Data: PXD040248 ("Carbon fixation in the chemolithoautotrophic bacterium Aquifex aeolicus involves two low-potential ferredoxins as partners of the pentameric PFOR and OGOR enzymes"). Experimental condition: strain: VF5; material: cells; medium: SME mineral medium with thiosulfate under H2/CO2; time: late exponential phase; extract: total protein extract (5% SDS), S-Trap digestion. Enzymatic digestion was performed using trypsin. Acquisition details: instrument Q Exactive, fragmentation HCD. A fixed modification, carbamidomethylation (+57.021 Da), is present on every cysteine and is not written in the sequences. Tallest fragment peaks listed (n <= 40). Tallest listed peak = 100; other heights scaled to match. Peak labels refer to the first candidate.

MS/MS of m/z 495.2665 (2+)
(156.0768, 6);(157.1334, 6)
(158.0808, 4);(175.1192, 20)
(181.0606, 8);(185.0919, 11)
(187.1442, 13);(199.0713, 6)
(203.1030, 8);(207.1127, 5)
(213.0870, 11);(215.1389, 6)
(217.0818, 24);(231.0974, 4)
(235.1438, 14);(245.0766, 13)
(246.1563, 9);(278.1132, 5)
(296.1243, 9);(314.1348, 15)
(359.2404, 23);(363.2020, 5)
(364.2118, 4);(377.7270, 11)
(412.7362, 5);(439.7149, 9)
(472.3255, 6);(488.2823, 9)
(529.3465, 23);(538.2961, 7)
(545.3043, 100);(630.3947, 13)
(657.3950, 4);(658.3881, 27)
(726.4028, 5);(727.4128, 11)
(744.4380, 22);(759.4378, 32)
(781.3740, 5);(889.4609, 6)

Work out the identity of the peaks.
y(1) +R: 175.1192
y(2) +A: 246.1563
y(3) +I: 359.2404
y(4) +E: 488.2823
y(5) +G: 545.3043
y(6) +L: 658.3881
y(7) +T: 759.4378
b(2) +ET: 231.0974
b(2)-H2O: 213.0870
b(3)-H2O: 314.1348
a(2): 203.1030
int(TL-CO): 187.1442
int(TL): 215.1389

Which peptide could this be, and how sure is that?
#1 ETTLGEIAR [0.99]

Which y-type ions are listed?
y1, y2, y3, y4, y5, y6 and y7.

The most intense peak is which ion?
The ion y(5) gives the peak at m/z 545.3043; it corresponds to the last 5 residues (GEIAR), charge 1+.

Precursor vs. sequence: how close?
The m/z should be 495.2667 in theory, so the error is -0.5 ppm.